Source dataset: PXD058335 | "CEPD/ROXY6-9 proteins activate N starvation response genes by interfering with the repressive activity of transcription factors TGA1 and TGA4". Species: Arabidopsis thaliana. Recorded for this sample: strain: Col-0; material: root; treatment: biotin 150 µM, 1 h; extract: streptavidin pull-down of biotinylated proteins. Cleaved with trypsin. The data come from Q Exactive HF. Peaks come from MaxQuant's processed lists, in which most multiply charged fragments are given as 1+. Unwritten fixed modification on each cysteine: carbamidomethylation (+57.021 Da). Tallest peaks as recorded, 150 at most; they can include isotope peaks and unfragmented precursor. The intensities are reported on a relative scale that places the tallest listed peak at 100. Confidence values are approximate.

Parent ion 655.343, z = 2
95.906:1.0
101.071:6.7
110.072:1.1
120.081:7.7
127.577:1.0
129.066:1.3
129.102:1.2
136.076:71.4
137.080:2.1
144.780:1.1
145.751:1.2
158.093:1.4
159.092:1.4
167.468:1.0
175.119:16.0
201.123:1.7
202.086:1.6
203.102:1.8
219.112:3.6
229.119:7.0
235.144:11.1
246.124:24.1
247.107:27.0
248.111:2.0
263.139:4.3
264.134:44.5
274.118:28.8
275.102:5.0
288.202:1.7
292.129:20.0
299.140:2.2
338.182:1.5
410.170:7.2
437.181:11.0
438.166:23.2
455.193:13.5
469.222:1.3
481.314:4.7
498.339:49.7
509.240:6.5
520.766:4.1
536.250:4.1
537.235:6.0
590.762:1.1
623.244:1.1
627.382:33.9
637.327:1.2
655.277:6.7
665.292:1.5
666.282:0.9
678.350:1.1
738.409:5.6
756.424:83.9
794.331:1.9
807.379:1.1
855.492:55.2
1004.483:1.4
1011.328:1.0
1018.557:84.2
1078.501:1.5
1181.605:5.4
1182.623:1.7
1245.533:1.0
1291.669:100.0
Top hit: QYYVEEPLLR
ID confidence: 99%
Modified residues: none
Chemical formula: C61H92N14O18
Theoretical neutral mass: 1308.6714 Da
Matched intensity: 73%
Cleavages seen: 7 of 9
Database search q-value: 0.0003
Neutral mass: 1308.671 Da
Fragment assignments: 101.071 -> a1, 136.076 -> imm(Y), 137.080 -> imm(Y) isotope, 158.093 -> y1-NH3, 175.119 -> y1, 201.123 -> internal-VE-CO, 229.119 -> internal-VE, 235.144 -> internal-YV-CO, 263.139 -> internal-YV, 264.134 -> a2, 274.118 -> b2-H2O, 275.102 -> b2-NH3, 288.202 -> y2, 292.129 -> b2, 437.181 -> b3-H2O, 438.166 -> b3-NH3, 455.193 -> b3, 481.314 -> y4-NH3, 498.339 -> y4, 536.250 -> b4-H2O, 537.235 -> b4-NH3, 627.382 -> y5, 665.292 -> b5-H2O, 666.282 -> b5-NH3, 738.409 -> y6-H2O, 756.424 -> y6, 794.331 -> b6-H2O, 855.492 -> y7, 1018.557 -> y8